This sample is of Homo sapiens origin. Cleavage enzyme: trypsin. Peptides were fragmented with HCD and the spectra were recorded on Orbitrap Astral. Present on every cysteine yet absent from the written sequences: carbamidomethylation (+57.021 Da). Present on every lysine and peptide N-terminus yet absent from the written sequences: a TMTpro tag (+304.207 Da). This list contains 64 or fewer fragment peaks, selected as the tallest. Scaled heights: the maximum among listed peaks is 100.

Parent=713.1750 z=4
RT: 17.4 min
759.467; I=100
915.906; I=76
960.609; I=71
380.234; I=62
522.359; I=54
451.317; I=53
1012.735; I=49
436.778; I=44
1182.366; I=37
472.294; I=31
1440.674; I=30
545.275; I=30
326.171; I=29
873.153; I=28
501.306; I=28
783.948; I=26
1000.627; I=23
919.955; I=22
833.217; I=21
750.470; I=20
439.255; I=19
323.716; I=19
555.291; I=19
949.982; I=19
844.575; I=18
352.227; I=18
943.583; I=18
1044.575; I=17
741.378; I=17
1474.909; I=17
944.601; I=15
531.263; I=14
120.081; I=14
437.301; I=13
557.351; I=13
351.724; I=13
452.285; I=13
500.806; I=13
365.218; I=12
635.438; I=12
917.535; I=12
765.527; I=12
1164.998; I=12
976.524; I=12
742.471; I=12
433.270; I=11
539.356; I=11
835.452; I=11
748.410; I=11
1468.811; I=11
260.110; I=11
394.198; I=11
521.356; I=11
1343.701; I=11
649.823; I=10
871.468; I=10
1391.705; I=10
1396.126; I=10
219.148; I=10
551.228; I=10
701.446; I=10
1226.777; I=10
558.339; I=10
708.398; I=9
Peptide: LINGGIAGLIGVTCVFPIDLAK, probable
Error: -1.3 ppm
Bonds covered: 10 of 21
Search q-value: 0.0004
Protein's organism: Homo sapiens
Neutral mass: 2848.671 Da
Stretches of unproven order: L1-G5, I6-A7, V12-F16, P17-I18
Ion assignments: 120.081 = F immonium, 326.171 = int. PID, 439.255 = int. PIDL, 451.317 = y1, 472.294 = y6-NH3++, 522.359 = y2, 635.438 = y3, 750.470 = y4, 759.467 = b5, 783.948 = y11++, 943.583 = b7, 960.609 = y6, 1000.627 = b8, 1226.777 = b10